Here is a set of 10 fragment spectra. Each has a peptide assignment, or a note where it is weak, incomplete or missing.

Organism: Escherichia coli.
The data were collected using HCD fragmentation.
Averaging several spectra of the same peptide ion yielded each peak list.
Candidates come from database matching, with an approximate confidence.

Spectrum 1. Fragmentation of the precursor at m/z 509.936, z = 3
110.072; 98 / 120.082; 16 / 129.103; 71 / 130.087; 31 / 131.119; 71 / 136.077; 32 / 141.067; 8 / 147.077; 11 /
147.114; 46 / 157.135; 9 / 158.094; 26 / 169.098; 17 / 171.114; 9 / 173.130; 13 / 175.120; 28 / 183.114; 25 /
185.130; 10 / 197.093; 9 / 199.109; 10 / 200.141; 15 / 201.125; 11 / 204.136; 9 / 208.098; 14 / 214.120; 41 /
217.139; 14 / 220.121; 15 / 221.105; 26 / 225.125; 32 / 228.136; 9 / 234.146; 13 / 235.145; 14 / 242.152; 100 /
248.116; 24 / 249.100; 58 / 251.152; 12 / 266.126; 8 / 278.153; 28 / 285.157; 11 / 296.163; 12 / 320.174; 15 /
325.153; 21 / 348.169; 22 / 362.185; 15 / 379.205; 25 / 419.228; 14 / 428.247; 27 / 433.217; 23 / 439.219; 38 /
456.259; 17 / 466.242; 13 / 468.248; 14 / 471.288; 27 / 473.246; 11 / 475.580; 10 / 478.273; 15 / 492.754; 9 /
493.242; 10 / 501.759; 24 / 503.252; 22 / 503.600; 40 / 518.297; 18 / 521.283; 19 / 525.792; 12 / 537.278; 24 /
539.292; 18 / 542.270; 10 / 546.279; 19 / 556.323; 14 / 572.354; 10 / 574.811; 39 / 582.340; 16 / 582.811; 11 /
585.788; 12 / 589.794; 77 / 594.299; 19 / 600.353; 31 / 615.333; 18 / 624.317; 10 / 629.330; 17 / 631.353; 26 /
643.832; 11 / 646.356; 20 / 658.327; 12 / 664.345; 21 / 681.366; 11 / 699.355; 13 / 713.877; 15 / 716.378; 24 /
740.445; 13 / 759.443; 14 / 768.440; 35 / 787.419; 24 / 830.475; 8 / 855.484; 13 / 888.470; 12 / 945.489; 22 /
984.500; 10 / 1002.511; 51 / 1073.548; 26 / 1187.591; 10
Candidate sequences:
#1 LQVNAGGTATHVTMK - very high, 99%
Peak annotations: 147.114 [y1]; 278.153 [y2]; 379.205 [y3]; 478.273 [y4]; 615.333 [y5]; 716.378 [y6]; 787.419 [y7]; 888.470 [y8]; 945.489 [y9]; 473.246 [y9^2]; 1002.511 [y10]; 501.759 [y10^2]; 1073.548 [y11]; 537.278 [y11^2]; 1187.591 [y12]; 594.299 [y12^2]; 643.832 [y13^2]; 242.152 [b2]; 129.103 [y1-H2O]; 130.087 [y1-NH3]; 699.355 [y6-NH3]; 984.500 [y10-H2O]; 492.754 [y10-H2O^2]; 493.242 [y10-NH3^2]; 585.788 [y12-NH3^2]; 225.125 [b2-NH3]; 285.157 [int(VNA)]; 110.072 [imm H]

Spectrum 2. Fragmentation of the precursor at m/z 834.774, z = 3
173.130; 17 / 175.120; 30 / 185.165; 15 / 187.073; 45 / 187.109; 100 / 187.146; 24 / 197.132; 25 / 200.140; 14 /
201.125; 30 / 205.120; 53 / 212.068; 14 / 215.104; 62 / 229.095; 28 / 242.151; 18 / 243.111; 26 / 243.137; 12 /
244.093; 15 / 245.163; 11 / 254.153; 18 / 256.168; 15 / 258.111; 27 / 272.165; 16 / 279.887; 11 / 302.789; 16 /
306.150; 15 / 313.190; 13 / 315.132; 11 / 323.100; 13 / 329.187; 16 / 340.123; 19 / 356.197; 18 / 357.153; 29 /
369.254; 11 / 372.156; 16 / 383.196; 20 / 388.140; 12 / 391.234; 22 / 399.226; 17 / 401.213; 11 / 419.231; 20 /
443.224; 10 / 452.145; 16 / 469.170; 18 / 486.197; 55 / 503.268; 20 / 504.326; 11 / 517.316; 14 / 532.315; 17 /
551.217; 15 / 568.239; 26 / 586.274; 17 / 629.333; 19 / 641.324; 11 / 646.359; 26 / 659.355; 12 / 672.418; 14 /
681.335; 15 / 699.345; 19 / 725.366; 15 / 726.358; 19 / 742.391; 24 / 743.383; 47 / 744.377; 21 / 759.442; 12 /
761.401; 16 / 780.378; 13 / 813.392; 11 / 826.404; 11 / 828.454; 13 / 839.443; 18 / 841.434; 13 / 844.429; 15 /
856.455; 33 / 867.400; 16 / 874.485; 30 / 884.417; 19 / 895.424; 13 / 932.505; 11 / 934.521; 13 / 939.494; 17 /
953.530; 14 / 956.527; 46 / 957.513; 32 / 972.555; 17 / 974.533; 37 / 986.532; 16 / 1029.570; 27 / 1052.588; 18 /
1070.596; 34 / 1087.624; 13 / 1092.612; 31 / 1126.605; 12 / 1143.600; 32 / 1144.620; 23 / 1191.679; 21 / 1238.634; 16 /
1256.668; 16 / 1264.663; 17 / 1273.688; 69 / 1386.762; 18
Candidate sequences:
#1 LTGFLNNITLGELVNNQEVLDVS - high, 90%
Peak annotations: 205.120 [y2]; 272.165 [b3]; 419.231 [b4]; 532.315 [b5]; 646.359 [b6]; 974.533 [b9]; 1087.624 [b10]; 1273.688 [b12]; 1386.762 [b13]; 187.109 [y2-H2O]; 197.132 [b2-H2O]; 254.153 [b3-H2O]; 401.213 [b4-H2O]; 629.333 [b6-NH3]; 742.391 [b7-H2O]; 743.383 [b7-NH3]; 856.455 [b8-NH3]; 956.527 [b9-H2O]; 957.513 [b9-NH3]; 1070.596 [b10-NH3]; 1256.668 [b12-NH3]; 187.146 [a2]; 391.234 [a4]; 504.326 [a5]; 306.150 [int(TGF)]; 329.187 [int(NIT)]; 357.153 [int(NNQ)]; 372.156 [int(NQE)]; 399.226 [int(GELV)]; 443.224 [int(NNIT)]; 486.197 [int(NNQE)]; 744.377 [b7-NH3 13C]

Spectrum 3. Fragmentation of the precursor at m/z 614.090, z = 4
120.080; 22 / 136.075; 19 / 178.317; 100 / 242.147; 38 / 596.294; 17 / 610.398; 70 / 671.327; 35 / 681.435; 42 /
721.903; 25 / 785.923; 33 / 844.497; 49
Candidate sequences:
#1 LQINSN(deam)VLQIENELYAPIRPK - low, 50%
#2 LQIN(deam)SNVLQIENELYAPIRPK - low, 40%
Same sequence; the site is what is uncertain.
Peak annotations, taking the likeliest candidate: 610.398 [y5]; 681.435 [y6]; 844.497 [y7]; 721.903 [y12^2]; 785.923 [y13^2]; 242.147 [b2]; 671.327 [b6]; 136.075 [imm Y]

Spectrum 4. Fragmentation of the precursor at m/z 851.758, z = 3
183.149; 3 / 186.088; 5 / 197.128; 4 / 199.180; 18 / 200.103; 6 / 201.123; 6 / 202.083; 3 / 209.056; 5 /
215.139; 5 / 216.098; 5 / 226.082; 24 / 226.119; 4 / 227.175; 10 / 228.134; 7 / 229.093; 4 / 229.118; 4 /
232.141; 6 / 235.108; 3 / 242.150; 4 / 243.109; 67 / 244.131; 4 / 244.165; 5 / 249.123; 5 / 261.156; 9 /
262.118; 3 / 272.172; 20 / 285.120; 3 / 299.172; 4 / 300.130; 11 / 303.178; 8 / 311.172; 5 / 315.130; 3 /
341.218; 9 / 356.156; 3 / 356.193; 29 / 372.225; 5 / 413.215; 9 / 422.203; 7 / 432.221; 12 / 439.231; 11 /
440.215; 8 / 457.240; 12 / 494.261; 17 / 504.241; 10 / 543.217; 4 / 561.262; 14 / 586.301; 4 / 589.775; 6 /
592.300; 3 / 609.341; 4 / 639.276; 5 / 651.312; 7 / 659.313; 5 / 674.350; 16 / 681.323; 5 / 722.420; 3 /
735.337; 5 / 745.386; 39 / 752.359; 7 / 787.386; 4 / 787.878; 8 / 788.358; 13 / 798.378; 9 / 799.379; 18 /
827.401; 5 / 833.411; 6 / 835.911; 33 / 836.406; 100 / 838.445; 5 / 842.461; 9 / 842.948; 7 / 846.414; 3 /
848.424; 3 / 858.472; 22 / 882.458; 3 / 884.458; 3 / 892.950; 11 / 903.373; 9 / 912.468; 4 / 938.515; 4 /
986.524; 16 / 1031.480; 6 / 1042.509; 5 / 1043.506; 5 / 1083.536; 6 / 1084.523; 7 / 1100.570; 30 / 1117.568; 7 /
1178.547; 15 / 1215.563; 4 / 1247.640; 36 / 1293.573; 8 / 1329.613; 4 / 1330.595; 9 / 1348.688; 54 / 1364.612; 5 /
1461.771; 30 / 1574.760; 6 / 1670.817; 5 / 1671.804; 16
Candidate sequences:
#1 LLNENNALPPLAN(deam)FKDESGNEPR - very high, 99%
Peak annotations: 272.172 [y2]; 659.313 [y6]; 788.358 [y7]; 903.373 [y8]; 1031.480 [y9]; 1178.547 [y10]; 589.775 [y10^2]; 1293.573 [y11]; 1364.612 [y12]; 1574.760 [y14]; 787.878 [y14^2]; 1671.804 [y15]; 836.406 [y15^2]; 892.950 [y16^2]; 1042.509 [y19^2]; 227.175 [b2]; 341.218 [b3]; 882.458 [b8]; 249.123 [y4-H2O^2]; 827.401 [y15-H2O^2]; 681.323 [b6-NH3]; 752.359 [b7-NH3]; 199.180 [a2]; 299.172 [int(NAL)]; 300.130 [int(NNA)]; 413.215 [int(NNAL)]; 494.261 [int(PPLAN(deam))]

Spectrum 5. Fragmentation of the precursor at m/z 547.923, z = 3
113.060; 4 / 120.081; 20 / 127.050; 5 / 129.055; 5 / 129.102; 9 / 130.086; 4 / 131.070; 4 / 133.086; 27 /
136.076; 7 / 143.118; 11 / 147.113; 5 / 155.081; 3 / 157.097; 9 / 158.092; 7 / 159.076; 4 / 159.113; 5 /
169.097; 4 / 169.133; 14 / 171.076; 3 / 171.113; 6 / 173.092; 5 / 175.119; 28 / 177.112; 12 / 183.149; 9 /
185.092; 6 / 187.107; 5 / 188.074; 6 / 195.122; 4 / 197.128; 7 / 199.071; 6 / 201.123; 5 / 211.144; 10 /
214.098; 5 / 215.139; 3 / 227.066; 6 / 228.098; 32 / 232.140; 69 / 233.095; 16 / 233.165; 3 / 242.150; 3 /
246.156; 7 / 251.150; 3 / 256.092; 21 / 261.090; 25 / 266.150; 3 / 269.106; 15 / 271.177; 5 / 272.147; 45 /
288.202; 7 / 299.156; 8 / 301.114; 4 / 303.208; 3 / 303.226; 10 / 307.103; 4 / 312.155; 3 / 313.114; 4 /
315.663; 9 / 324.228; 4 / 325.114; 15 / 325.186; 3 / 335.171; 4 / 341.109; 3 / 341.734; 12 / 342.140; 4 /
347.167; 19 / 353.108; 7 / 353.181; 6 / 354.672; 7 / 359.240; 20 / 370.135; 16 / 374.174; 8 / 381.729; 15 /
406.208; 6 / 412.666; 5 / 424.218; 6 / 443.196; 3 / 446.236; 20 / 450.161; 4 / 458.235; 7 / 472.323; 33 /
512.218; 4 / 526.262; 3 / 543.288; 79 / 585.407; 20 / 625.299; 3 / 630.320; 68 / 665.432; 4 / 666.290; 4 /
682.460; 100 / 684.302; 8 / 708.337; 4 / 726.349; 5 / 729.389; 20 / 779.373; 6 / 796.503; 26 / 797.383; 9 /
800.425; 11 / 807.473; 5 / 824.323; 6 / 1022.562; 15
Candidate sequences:
#1 MELSS(ph)LTAVSPVDGR - low, 50%
#2 MELS(ph)SLTAVSPVDGR - very low, 30%
#3 MELSSLT(ph)AVSPVDGR - very low, 15%
Same sequence; the site is what is uncertain.
Peak annotations, taking the likeliest candidate: 175.119 [y1]; 232.140 [y2]; 347.167 [y3]; 446.236 [y4]; 543.288 [y5]; 272.147 [y5^2]; 630.320 [y6]; 315.663 [y6^2]; 729.389 [y7]; 800.425 [y8]; 261.090 [b2]; 374.174 [b3]; 158.092 [y1-NH3]; 526.262 [y5-NH3]; 443.196 [b4-H2O]; 824.323 [b7-H2O]; 233.095 [a2]; 312.155 [int(PVD)]

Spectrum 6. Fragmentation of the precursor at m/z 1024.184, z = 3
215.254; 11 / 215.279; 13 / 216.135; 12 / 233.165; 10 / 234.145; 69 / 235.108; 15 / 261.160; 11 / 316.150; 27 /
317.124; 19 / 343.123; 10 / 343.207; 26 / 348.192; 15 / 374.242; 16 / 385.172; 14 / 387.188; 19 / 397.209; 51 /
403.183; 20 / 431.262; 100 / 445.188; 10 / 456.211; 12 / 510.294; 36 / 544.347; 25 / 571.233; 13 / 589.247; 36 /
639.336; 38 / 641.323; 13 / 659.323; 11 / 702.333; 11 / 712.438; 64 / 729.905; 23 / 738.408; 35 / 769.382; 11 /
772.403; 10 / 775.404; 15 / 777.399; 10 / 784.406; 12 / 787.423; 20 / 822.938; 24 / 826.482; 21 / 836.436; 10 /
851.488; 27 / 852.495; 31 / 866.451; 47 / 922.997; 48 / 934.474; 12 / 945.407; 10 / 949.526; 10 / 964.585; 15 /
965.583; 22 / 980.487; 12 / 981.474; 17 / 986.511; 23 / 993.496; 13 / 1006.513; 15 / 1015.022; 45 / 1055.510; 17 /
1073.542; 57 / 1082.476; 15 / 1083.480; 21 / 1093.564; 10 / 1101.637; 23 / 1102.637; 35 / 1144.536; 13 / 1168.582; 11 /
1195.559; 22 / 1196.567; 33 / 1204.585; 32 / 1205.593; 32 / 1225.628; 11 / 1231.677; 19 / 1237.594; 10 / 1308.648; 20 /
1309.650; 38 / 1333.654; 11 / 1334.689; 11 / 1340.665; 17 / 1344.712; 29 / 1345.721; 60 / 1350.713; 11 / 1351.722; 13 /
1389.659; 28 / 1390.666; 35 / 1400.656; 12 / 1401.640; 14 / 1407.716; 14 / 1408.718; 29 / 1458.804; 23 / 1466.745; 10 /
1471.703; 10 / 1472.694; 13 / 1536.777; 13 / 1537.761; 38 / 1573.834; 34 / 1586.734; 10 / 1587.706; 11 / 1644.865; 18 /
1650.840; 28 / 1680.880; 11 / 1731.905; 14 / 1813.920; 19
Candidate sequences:
#1 MGQQTLLLTHN(deam)IDTLGLM(ox)SC(cam)NPAIGGIGK - very high, 99%
Peak annotations: 374.242 [y4]; 431.262 [y5]; 216.135 [y5^2]; 544.347 [y6]; 712.438 [y8]; 826.482 [y9]; 1073.542 [y11]; 1333.654 [y13]; 1390.666 [y14]; 317.124 [b3]; 445.188 [b4]; 659.323 [b6]; 772.403 [b7]; 1351.722 [b12]; 1466.745 [b13]; 784.406 [b14^2]; 1680.880 [b15]; 641.323 [b6-H2O]; 1334.689 [b12-NH3]; 775.404 [b14-H2O^2]; 1340.665 [b25-NH3^2]; 387.188 [int(DTLG)]

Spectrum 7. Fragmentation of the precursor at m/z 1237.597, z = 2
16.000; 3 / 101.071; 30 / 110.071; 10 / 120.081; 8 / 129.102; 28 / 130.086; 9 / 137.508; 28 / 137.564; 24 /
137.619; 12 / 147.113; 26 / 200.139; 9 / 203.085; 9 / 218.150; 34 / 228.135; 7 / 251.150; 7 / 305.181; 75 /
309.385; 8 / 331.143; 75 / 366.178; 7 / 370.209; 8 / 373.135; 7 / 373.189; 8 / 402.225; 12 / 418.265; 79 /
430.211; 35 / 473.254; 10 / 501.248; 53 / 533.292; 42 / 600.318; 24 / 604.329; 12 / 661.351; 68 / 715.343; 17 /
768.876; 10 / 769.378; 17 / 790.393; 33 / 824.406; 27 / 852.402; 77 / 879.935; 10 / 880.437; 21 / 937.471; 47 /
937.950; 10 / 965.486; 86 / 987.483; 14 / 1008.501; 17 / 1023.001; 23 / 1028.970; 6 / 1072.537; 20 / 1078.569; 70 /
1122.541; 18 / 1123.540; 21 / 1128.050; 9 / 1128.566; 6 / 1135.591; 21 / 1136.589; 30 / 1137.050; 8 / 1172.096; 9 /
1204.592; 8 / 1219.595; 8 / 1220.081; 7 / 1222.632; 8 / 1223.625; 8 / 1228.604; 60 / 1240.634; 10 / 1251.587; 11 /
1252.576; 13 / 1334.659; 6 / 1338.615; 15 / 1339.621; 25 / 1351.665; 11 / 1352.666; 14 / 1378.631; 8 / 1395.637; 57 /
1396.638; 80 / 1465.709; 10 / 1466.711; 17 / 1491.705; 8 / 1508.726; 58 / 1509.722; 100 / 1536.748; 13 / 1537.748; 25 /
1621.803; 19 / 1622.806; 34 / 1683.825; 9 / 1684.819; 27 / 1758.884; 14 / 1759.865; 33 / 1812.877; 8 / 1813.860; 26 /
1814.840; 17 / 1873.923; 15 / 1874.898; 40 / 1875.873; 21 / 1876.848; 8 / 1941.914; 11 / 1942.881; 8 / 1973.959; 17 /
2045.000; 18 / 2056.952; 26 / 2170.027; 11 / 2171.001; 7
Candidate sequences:
#1 MAQVAVDHILGSEN(deam)AFEGADLSAK - very high, 99%
Peak annotations: 147.113 [y1]; 218.150 [y2]; 305.181 [y3]; 418.265 [y4]; 533.292 [y5]; 604.329 [y6]; 661.351 [y7]; 790.393 [y8]; 937.471 [y9]; 1008.501 [y10]; 1123.540 [y11]; 1252.576 [y12]; 1339.621 [y13]; 1396.638 [y14]; 1509.722 [y15]; 1622.806 [y16]; 1759.865 [y17]; 880.437 [y17^2]; 1874.898 [y18]; 937.950 [y18^2]; 1973.959 [y19]; 987.483 [y19^2]; 2045.000 [y20]; 1023.001 [y20^2]; 1072.537 [y21^2]; 1136.589 [y22^2]; 1172.096 [y23^2]; 203.085 [b2]; 331.143 [b3]; 430.211 [b4]; 501.248 [b5]; 600.318 [b6]; 715.343 [b7]; 852.402 [b8]; 965.486 [b9]; 1078.569 [b10]; 1135.591 [b11]; 1222.632 [b12]; 1351.665 [b13]; 1466.711 [b14]; 1537.748 [b15]; 769.378 [b15^2]; 1684.819 [b16]; 1813.860 [b17]; 1941.914 [b19]; 2056.952 [b20]; 1028.970 [b20^2]; 2170.027 [b21]; 129.102 [y1-H2O]; 130.086 [y1-NH3]; 200.139 [y2-H2O]; 1378.631 [y14-H2O]; 1491.705 [y15-H2O]; 1128.050 [y22-NH3^2]; 1204.592 [b12-H2O]; 1334.659 [b13-NH3]; 402.225 [a4]; 473.254 [a5]; 824.406 [a8]; 1228.604 [precursor-H2O^2]; 228.135 [int(QV)]; 251.150 [int(HI)]; 366.178 [int(DHI)]; 370.209 [int(AQVA)]; 373.135 [int(EGAD)]; 101.071 [imm Q]; 110.071 [imm H]; 120.081 [imm F]; 1128.566 [y22-NH3^2 13C]; 1223.625 [b12 13C]; 1352.666 [b13 13C]; 1814.840 [b17 13C]; 1875.873 [y18 13C]; 1876.848 [y18 13C2]; 2171.001 [b21 13C]

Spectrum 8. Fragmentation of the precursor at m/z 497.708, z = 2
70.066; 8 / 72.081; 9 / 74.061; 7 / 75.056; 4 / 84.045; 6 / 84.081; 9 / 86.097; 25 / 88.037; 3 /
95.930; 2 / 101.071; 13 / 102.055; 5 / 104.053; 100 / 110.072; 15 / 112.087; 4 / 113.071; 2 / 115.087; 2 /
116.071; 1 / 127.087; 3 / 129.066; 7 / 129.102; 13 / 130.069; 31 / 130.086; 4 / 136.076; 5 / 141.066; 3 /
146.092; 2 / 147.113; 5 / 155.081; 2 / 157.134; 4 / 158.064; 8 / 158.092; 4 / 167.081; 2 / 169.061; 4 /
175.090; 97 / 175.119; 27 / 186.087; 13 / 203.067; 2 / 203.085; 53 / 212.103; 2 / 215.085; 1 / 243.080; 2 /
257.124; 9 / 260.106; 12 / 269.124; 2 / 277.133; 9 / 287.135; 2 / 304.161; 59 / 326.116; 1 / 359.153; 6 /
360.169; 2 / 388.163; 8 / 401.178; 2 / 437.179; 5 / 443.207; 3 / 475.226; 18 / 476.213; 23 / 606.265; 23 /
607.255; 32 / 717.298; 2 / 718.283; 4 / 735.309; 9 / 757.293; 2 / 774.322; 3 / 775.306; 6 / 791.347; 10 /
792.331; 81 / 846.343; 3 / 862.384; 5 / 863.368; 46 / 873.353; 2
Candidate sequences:
#1 MAGQMGN(deam)ER - very high, 99%
Peak annotations: 175.119 [y1]; 304.161 [y2]; 476.213 [y4]; 607.255 [y5]; 735.309 [y6]; 792.331 [y7]; 863.368 [y8]; 203.085 [b2]; 260.106 [b3]; 388.163 [b4]; 158.092 [y1-NH3]; 287.135 [y2-NH3]; 401.178 [y3-H2O]; 717.298 [y6-H2O]; 718.283 [y6-NH3]; 359.153 [y6-H2O^2]; 774.322 [y7-H2O]; 775.306 [y7-NH3]; 846.343 [y8-NH3]; 175.090 [a2]; 360.169 [a4]; 129.066 [int(AG)]; 186.087 [int(GQ)]; 257.124 [int(AGQ)]; 84.045 [imm E-H2O]; 101.071 [imm Q]; 102.055 [imm E]; 104.053 [imm M]; 112.087 [imm R-NH3]

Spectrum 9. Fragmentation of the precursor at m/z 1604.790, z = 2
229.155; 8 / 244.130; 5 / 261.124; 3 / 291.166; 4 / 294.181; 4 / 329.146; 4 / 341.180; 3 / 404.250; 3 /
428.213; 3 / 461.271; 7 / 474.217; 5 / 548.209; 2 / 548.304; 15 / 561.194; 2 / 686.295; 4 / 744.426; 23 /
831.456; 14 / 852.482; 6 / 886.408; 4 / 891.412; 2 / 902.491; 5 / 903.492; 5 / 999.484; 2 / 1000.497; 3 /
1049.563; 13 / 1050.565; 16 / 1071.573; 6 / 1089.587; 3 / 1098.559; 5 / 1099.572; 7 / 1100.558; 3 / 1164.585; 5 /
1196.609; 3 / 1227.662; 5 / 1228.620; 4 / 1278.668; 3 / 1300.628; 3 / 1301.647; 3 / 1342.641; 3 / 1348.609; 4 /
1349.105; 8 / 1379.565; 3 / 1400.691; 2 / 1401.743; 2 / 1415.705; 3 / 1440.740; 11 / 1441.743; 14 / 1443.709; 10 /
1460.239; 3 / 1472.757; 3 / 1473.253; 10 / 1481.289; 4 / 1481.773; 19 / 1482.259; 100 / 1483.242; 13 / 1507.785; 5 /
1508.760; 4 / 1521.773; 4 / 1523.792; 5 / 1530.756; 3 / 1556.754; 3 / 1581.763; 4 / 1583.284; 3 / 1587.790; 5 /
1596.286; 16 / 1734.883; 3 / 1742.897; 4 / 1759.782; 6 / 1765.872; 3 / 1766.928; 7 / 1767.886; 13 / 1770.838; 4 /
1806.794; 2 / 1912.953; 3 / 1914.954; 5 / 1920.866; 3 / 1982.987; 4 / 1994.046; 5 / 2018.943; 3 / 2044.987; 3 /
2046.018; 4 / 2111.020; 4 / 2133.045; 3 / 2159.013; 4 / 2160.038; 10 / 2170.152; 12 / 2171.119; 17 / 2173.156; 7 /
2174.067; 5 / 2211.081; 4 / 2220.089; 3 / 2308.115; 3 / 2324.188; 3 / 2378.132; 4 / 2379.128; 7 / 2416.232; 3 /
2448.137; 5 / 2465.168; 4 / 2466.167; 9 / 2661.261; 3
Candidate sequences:
#1 MDPARDTVLVEN(deam)TPIDYLDFASPVSGLGSK - very high, 99%
Peak annotations: 291.166 [y3]; 404.250 [y4]; 461.271 [y5]; 548.304 [y6]; 744.426 [y8]; 831.456 [y9]; 902.491 [y10]; 1049.563 [y11]; 1164.585 [y12]; 1440.740 [y14]; 1765.872 [y17]; 2111.020 [y20]; 1481.773 [y28^2]; 686.295 [b6]; 886.408 [b8]; 999.484 [b9]; 1098.559 [b10]; 1342.641 [b12]; 2044.987 [b18]; 2160.038 [b19]; 2378.132 [b21]; 2465.168 [b22]; 2661.261 [b24]; 1472.757 [y28-H2O^2]; 1473.253 [y28-NH3^2]; 1530.756 [y29-NH3^2]; 2448.137 [b22-NH3]; 1596.286 [precursor-NH3^2]; 244.130 [int(VSG)]; 341.180 [int(PVSG)]; 903.492 [y10 13C]; 1000.497 [b9 13C]; 1050.565 [y11 13C]; 1441.743 [y14 13C]; 2046.018 [b18 13C]; 2379.128 [b21 13C]; 2466.167 [b22 13C]

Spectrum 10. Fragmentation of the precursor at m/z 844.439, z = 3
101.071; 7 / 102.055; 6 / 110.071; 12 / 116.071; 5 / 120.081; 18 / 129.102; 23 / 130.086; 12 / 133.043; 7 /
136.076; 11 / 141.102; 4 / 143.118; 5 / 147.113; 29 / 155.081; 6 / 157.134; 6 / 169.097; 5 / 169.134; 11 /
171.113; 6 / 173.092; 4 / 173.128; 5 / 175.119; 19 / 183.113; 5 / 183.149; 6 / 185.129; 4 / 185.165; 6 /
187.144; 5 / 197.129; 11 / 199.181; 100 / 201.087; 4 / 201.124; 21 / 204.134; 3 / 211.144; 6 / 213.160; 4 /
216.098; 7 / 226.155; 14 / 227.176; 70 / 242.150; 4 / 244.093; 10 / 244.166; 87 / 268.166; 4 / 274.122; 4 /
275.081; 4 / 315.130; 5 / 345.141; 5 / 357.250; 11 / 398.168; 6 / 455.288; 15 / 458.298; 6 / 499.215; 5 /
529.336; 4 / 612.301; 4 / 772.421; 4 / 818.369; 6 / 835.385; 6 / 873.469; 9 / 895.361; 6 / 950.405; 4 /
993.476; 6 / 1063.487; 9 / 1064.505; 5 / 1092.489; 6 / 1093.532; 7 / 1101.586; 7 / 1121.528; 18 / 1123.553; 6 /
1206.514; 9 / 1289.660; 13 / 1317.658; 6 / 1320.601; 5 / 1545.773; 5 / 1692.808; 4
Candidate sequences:
#1 LLIDIC(cam)GGEAGPVIDITNEATLPK with a sodium ion in place of a proton (+21.982 Da); the site is not settled - very high, 99%
Peak annotations: 147.113 [y1]; 244.166 [y2]; 357.250 [y3]; 458.298 [y4]; 529.336 [y5]; 772.421 [y7]; 873.469 [y8]; 1101.586 [y10]; 227.176 [b2]; 455.288 [b4]; 993.476 [b9]; 1064.505 [b10]; 1121.528 [b11]; 1317.658 [b13]; 1545.773 [b15]; 129.102 [y1-H2O]; 130.086 [y1-NH3]; 226.155 [y2-H2O]; 199.181 [a2]; 1093.532 [a11]; 1289.660 [a13]; 155.081 [int(GP)]; 169.134 [int(PV-CO)]; 173.092 [int(AT)]; 183.149 [int(LP-CO)]; 185.165 [int(VI-CO)]; 197.129 [int(PV)]; 201.087 [int(EA)]; 211.144 [int(LP)]; 213.160 [int(VI)]; 216.098 [int(TN)]; 244.093 [int(NE)]; 274.122 [int(IC(cam))]; 275.081 [int(C(cam)GG)]; 315.130 [int(NEA)]; 345.141 [int(TNE)]; 102.055 [imm E]; 133.043 [imm C(cam)]